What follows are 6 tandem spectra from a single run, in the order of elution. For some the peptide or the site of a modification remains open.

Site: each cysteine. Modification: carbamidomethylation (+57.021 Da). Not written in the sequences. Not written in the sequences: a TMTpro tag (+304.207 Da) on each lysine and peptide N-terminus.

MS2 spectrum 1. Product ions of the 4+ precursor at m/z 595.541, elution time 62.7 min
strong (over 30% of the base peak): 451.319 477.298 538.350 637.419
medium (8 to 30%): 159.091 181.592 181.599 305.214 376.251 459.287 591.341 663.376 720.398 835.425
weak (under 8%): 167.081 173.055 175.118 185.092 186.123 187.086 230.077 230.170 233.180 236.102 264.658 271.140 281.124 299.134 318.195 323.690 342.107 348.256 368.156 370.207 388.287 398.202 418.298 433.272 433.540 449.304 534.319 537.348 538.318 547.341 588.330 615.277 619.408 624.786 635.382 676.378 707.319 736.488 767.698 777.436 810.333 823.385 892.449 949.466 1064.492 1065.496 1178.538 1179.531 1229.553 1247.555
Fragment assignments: 451.319 is y1 +K | 538.350 is y2 +S | 637.419 is y3 +V | 736.488 is y4 +V | 376.251 is b1 +A | 477.298 is b2 +T | 663.376 is b3 +W | 720.398 is b4 +G | 835.425 is b5 +D | 892.449 is b6 +G | 949.466 is b7 +G | 1064.492 is b8 +D | 1178.538 is b9 +N | 619.408 is y3-H2O | 459.287 is b2-H2O | 1247.555 is b10-H3PO4 | 348.256 is a1 | 449.304 is a2 | 635.382 is a3 | 167.081 is int PS-H2O | 173.055 is int GD | 185.092 is int PS | 230.077 is int DN | 281.124 is int PSN-H2O | 299.134 is int PSN | 398.202 is int PSNV | 159.091 is immonium W | 305.214 is whole tag | 1065.496 is b8 iso1
Proposed sequence: ATWGDGGDNS[Phospho]PSNVVSK (confidence 90%); ATWGDGGDNSPS[Phospho]NVVSK (confidence 10%)
Elemental formula: C86[13C]14H158N23[15N]4O37P
Monoisotopic mass: 2378.1401 Da
Share of listed intensity explained: 72%
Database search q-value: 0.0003

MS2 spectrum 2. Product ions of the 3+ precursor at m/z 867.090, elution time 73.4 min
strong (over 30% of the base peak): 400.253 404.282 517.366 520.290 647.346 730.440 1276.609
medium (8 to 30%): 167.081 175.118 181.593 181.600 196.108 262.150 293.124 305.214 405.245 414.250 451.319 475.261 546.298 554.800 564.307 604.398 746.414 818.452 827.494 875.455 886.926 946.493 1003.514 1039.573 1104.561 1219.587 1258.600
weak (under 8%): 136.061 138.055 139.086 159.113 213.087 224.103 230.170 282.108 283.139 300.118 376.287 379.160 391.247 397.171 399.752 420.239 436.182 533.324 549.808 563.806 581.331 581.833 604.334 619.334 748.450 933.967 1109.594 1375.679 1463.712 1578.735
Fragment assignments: 175.118 is y1 +R | 262.150 is y2 +S | 475.261 is y4 +NV | 546.298 is y5 +A | 647.346 is y6 +T | 746.414 is y7 +V | 875.455 is y8 +E | 946.493 is y9 +A | 1003.514 is y10 +G | 1104.561 is y11 +T | 1219.587 is y12 +D | 1276.609 is y13 +G | 1375.679 is y14 +V | 404.282 is b1 +V | 517.366 is b2 +I | 604.398 is b3 +S | 1258.600 is y13-H2O | 730.440 is b5-H3PO4 | 827.494 is b6-H3PO4 | 1039.573 is b8-H3PO4 | 1578.735 is b13-H2O | 376.287 is a1 | 213.087 is int PD | 282.108 is int PDS-H2O | 300.118 is int PDS | 397.171 is int PPDS | 305.214 is whole tag
Proposed sequence: VISGS[Phospho]PPDSVGDTGAEVTANVSR (confidence 98%)
Elemental formula: C99[13C]7H177N28[15N]2O43P
Monoisotopic mass: 2598.2499 Da
Share of listed intensity explained: 51%
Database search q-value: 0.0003

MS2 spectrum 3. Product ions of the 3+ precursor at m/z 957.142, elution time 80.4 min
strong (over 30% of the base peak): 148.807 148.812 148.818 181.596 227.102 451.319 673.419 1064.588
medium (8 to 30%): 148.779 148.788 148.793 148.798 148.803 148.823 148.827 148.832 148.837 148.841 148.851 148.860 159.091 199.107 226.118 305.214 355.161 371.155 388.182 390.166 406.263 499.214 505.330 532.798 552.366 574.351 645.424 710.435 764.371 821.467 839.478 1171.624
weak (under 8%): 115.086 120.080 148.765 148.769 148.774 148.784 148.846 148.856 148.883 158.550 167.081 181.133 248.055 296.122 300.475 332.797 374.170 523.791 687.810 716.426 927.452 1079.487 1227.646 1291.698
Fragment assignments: 451.319 is y1 +K | 552.366 is y2 +T | 710.435 is y4 +GT | 839.478 is y5 +E | 1064.588 is y7 +PQ | 532.798 is y7^2 | 1227.646 is y8 +Y | 406.263 is b1 +T | 505.330 is b2 +V | 821.467 is y5-H2O | 523.791 is y7-H2O^2 | 574.351 is b3-H3PO4 | 673.419 is b4-H3PO4 | 1171.624 is b9-H3PO4 | 355.161 is int PQE | 371.155 is int PSEG | 374.170 is int FPE | 390.166 is int PEY | 499.214 is int PSEGQ | 120.080 is immonium F | 305.214 is whole tag
Proposed sequence: TVS[Phospho]VPSEGQFPEYPQEGTTK (confidence 95%)
Elemental formula: C112[13C]14H196N25[15N]4O44P
Monoisotopic mass: 2868.4080 Da
Share of listed intensity explained: 37%
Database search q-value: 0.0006

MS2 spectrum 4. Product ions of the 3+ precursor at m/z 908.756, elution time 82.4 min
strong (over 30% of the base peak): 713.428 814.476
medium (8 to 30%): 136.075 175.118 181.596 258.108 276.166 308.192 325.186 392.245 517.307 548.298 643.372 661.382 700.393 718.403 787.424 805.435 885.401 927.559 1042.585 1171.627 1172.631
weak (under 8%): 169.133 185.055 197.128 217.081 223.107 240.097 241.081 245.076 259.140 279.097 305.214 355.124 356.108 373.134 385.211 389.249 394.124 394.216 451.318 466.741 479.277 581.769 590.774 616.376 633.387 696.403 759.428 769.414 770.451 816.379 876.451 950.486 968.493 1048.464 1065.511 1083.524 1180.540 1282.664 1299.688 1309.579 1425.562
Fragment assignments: 175.118 is y1 +R | 276.166 is y2 +T | 389.249 is y3 +L | 517.307 is y4 +Q | 616.376 is y5 +V | 713.428 is y6 +P | 814.476 is y7 +T | 927.559 is y8 +L | 1042.585 is y9 +D | 1171.627 is y10 +E | 1299.688 is y11 +Q | 392.245 is b1 +S | 479.277 is b2 +S | 816.379 is b5 +S[Phospho]LG | 1425.562 is b10 | 259.140 is y2-NH3 | 696.403 is y6-NH3 | 1282.664 is y11-NH3 | 548.298 is b3-H3PO4 | 661.382 is b4-H3PO4 | 718.403 is b5-H3PO4 | 805.435 is b6-H3PO4 | 885.401 is b6-H2O | 968.493 is b7-H3PO4 | 1048.464 is b7-H2O | 1083.524 is b8-H3PO4 | 169.133 is int PV-CO | 197.128 is int PV | 217.081 is int DE-CO | 240.097 is int EQ-H2O | 245.076 is int DE | 258.108 is int EQ | 279.097 is int YD | 325.186 is int PVQ | 355.124 is int DEQ-H2O | 373.134 is int DEQ | 394.124 is int YDD | 136.075 is immonium Y | 305.214 is whole tag | 1172.631 is y10 iso1
Proposed sequence: SSS[Phospho]LGSYDDEQEDLTPVQLTR (confidence 99%)
Elemental formula: C105[13C]7H180N27[15N]2O47P
Monoisotopic mass: 2723.2500 Da
Share of listed intensity explained: 74%

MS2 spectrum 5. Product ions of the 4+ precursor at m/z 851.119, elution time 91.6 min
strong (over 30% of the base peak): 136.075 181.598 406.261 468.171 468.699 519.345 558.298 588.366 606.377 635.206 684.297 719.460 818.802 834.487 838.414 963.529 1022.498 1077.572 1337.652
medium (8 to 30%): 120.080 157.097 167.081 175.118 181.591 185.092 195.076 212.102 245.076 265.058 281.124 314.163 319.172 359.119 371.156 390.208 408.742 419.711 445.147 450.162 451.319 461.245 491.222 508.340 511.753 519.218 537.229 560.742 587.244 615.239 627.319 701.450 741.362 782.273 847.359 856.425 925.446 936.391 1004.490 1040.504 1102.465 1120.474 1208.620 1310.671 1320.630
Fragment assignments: 175.118 is y1 +R | 319.172 is y3 +GS | 390.208 is y4 +A | 461.245 is y5 +A | 558.298 is y6 +P | 936.391 is y9 +PNS[Phospho] | 468.699 is y9^2 | 1120.474 is y11 +PS | 560.742 is y11^2 | 406.261 is b1 +T | 519.345 is b2 +I | 606.377 is b3 +S | 719.460 is b4 +I | 834.487 is b5 +D | 963.529 is b6 +E | 1077.572 is b7 +N | 1208.620 is b8 +M | 1337.652 is b9 +E | 627.319 is y7-H3PO4 | 314.163 is y7-H3PO4^2 | 741.362 is y8-H3PO4 | 838.414 is y9-H3PO4 | 419.711 is y9-H3PO4^2 | 925.446 is y10-H3PO4 | 1022.498 is y11-H3PO4 | 1102.465 is y11-H2O | 511.753 is y11-H3PO4^2 | 588.366 is b3-H2O | 701.450 is b4-H2O | 1320.630 is b9-NH3 | 157.097 is int PS-CO | 167.081 is int PS-H2O | 185.092 is int PS | 212.102 is int PN | 245.076 is int DE | 265.058 is int PS[Phospho] | 359.119 is int DEN | 371.156 is int PTGD | 635.206 is int PS[Phospho]PTGD | 120.080 is immonium F | 136.075 is immonium Y
Proposed sequence: TISIDENMEPS[Phospho]PTGDFYPSPNS[Phospho]PAAGSR (confidence 85%); TISIDENMEPSPT[Phospho]GDFYPSPNS[Phospho]PAAGSR (confidence 10%)
Elemental formula: C133[13C]7H216N34[15N]2O56P2S
Monoisotopic mass: 3400.4532 Da
Share of listed intensity explained: 71%
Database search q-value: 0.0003

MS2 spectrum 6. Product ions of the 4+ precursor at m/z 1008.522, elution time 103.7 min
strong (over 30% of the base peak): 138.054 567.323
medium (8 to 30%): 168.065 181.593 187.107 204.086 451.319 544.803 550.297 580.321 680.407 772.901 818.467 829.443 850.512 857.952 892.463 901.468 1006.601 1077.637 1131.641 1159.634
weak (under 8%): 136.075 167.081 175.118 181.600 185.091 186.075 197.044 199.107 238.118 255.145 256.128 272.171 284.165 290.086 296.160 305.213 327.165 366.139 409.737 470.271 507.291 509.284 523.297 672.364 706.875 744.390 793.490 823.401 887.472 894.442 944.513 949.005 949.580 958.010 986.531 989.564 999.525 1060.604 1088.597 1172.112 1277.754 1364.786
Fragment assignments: 175.118 is y1 +R | 272.171 is y2 +P | 470.271 is y4 +PT | 567.323 is y5 +P | 284.165 is y5^2 | 680.407 is y6 +L | 793.490 is y7 +L | 850.512 is y8 +G | 949.580 is y9 +V | 1006.601 is y10 +G | 1077.637 is y11 +A | 1277.754 is y13 +SL | 1364.786 is y14 +S | 818.467 is b4 | 409.737 is b4^2 | 509.284 is b6^2 +QA | 1088.597 is b7 +A | 544.803 is b7^2 | 1159.634 is b8 +A | 580.321 is b8^2 | 672.364 is b10^2 +PS | 744.390 is b12^2 +SG | 772.901 is b13^2 +G | 829.443 is b14^2 +L | 857.952 is b15^2 +G | 901.468 is b16^2 +S | 958.010 is b17^2 +L | 255.145 is y2-NH3 | 550.297 is y5-NH3 | 1060.604 is y11-NH3 | 706.875 is b11-H2O^2 | 892.463 is b16-H2O^2 | 949.005 is b17-H2O^2 | 999.525 is b18-H3PO4^2 | 1131.641 is a8 | 167.081 is int PS-H2O | 185.091 is int PS | 199.107 is int PT | 238.118 is int APS-H2O | 256.128 is int APS | 296.160 is int PPT | 327.165 is int AAPS | 305.213 is whole tag
Proposed sequence: RLEDQAAAPSSGGLGSLT[Phospho]PSAAGSTSSLAGVGLLPPTPR (confidence 50%); RLEDQAAAPSSGGLGS[Phospho]LTPSAAGSTSSLAGVGLLPPTPR (confidence 25%); RLEDQAAAPSSGGLGSLTPSAAGS[Phospho]TSSLAGVGLLPPTPR (confidence 10%); RLEDQAAAPSSGGLGSLTPS[Phospho]AAGSTSSLAGVGLLPPTPR (confidence 5%)

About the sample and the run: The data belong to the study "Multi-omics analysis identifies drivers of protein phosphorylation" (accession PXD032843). The sample material stems from Mus musculus. Conditions of this sample: strain: Collaborative Cross strains (mixed in multiplex); material: heart; treatment: fasted 6 hours; extract: Fe-NTA phosphopeptide enrichment; multiplexed samples: male and female mice of 58 Collaborative Cross strains plus pooled reference. The peptides result from digestion with trypsin. MS2 fragmentation method: HCD.